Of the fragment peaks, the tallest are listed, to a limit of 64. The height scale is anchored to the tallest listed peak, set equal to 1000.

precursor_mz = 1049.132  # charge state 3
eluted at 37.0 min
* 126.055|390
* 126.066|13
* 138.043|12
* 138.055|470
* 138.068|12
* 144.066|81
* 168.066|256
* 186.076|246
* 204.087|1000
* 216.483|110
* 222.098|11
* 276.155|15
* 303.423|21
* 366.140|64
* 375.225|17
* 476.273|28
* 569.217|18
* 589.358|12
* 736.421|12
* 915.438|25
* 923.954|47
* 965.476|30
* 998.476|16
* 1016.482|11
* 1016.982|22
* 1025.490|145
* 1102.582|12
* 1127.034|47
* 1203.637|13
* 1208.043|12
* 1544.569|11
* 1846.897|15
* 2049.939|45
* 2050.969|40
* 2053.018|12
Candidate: NSAEN(HexNAc4Hex3)QTHQTFLTVEK (0.90)
Matched intensity: 77% | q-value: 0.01 | Protein: Neutral ceramidase (Asah2, Q9JHE3) | Residues: 659-674
Peak identities: [(138.055, "HexNAc fragment"), (144.066, "HexNAc fragment"), (168.066, "HexNAc-2H2O"), (186.076, "HexNAc-H2O"), (204.087, "HexNAc"), (276.155, "y2"), (366.140, "HexHexNAc"), (375.225, "y3"), (476.273, "y4"), (589.358, "y5"), (736.421, "y6"), (923.954, "Y0^2"), (1025.490, "Y1^2"), (1102.582, "y9"), (1127.034, "Y2^2"), (1203.637, "y10"), (1208.043, "Y3^2"), (1846.897, "Y0"), (2049.939, "Y1")]

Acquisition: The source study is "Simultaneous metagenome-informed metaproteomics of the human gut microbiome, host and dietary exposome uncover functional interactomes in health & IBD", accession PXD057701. Organisms in this study: Homo sapiens and Mus musculus. The proteins underwent trypsin digestion. Fragmentation was done with HCD.